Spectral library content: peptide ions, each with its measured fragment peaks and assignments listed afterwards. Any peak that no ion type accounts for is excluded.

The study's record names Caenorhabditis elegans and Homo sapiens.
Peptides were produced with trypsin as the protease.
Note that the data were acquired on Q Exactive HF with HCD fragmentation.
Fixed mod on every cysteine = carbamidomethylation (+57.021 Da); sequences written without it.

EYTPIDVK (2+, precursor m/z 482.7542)
70.066,286 <imm(P)>
72.081,162 <imm(V)>
74.061,757 <imm(T)>
84.045,145 <imm(E-H2O)>
84.081,90 <imm(K-NH3)>
86.097,137 <imm(L/I)>
102.056,217 <a1>
129.102,410 <y1-H2O>
130.086,172 <y1-NH3>
136.076,470 <imm(Y)>
147.113,584 <y1>
183.150,290 <internal PI-CO>
211.144,105 <internal PI>
228.170,82 <y2-H2O>
246.181,999 <y2>
265.118,797 <a2>
275.102,170 <b2-H2O>
286.176,443 <y5 2+>
293.111,136 <b2>
326.171,894 <internal PID>
361.208,464 <y3>
376.152,239 <b3-H2O>
425.239,226 <internal PIDV>
474.292,161 <y4>
571.346,773 <y5>
672.397,214 <y6>
Conf.: confident

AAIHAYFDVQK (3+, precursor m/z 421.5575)
101.072,169 <imm(Q)>
110.072,841 <imm(H)>
115.087,427 <a2>
120.081,999 <imm(F)>
129.102,596 <y1-H2O>
130.087,545 <y1-NH3>
136.076,409 <imm(Y)>
143.082,196 <b2>
147.113,853 <y1>
257.161,175 <y2-H2O>
258.145,258 <y2-NH3>
275.172,143 <y2>
322.188,296 <internal AIH>
374.240,126 <y3>
393.224,178 <b4>
426.167,101 <internal YFD>
464.260,108 <b5>
489.267,120 <y4>
504.251,177 <y8 2+>
870.437,136 <y7>
Conf.: confident

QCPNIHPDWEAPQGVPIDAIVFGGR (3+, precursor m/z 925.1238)
198.124,36 <internal PQ-CO>
211.144,39 <internal PI>
212.103,34 <internal PN>
226.119,214 <internal PQ>
283.140,236 <internal PQG>
289.097,98 <b2>
289.160,33 <y3>
326.170,63 <internal PID>
382.208,103 <internal PQGV>
397.208,80 <internal PIDA>
436.230,65 <y4>
462.248,57 <internal PNIH>
510.293,40 <internal PIDAI>
522.797,57 <y10 2+>
535.300,84 <y5>
596.249,35 <b5-NH3>
599.246,42 <internal PDWEA>
648.385,51 <y6>
665.786,46 <b11-H2O 2+>
719.421,184 <y7>
732.326,67 <b6-H2O>
733.311,100 <b6-NH3>
750.335,70 <b6>
807.350,32 <b14-NH3 2+>
834.450,172 <y8>
947.539,50 <y9>
1044.585,999 <y10>
1200.674,113 <y12>
1260.515,68 <b10-NH3>
1277.538,36 <b10>
1331.550,142 <b11-NH3>
1348.570,96 <b11>
1425.782,94 <y14>
Conf.: confident

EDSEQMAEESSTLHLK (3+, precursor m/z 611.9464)
129.102,758 <y1-H2O>
130.087,575 <y1-NH3>
147.113,999 <y1>
217.082,850 <a2>
227.066,524 <b2-H2O>
245.077,241 <b2>
260.197,536 <y2>
314.094,320 <b3-H2O>
345.141,350 <internal SEQ>
397.255,825 <y3>
443.143,331 <b4-H2O>
571.198,246 <b5-H2O>
698.423,499 <y6>
785.457,759 <y7>
914.497,552 <y8>
1043.536,546 <y9>
1114.582,433 <y10>
Conf.: confident

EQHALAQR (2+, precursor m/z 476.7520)
84.045,165 <imm(E-H2O)>
86.097,327 <imm(L/I)>
101.071,120 <imm(Q)>
102.055,284 <a1>
110.072,999 <imm(H)>
112.087,117 <imm(R-NH3)>
158.092,145 <y1-NH3>
175.119,727 <y1>
240.098,105 <b2-H2O>
241.081,74 <b2-NH3>
286.148,80 <y2-NH3>
348.201,595 <y6 2+>
374.215,245 <y3>
377.156,213 <b3-H2O>
395.164,91 <b3>
448.193,84 <b4-H2O>
467.751,152 <p-H2O 2+>
487.299,343 <y4>
558.337,523 <y5>
695.397,261 <y6>
Conf.: confident

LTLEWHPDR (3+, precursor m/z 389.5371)
84.045,42 <imm(E-H2O)>
86.097,999 <imm(L/I)>
102.056,47 <imm(E)>
110.072,301 <imm(H)>
158.093,28 <y1-NH3>
159.092,205 <imm(W)>
175.119,375 <y1>
187.144,563 <a2>
197.129,133 <b2-H2O>
213.087,21 <internal PD>
215.139,290 <b2>
225.124,32 <internal LE-H2O>
235.117,22 <internal HP>
243.134,70 <internal LE>
262.632,124 <y4 2+>
273.119,21 <y2-NH3>
290.146,42 <y2>
296.149,28 <internal WH-CO>
324.146,77 <internal WH>
344.183,43 <internal TLE>
347.159,69 <y5-NH3 2+>
355.672,98 <y5 2+>
370.171,28 <y3-NH3>
387.199,539 <y3>
411.187,79 <y6-H2O 2+>
420.194,30 <y6 2+>
435.177,26 <internal EWH-H2O>
453.187,37 <internal EWH>
476.735,51 <y7 2+>
506.245,22 <y4-H2O>
524.258,195 <y4>
710.339,183 <y5>
839.381,148 <y6>
Conf.: confident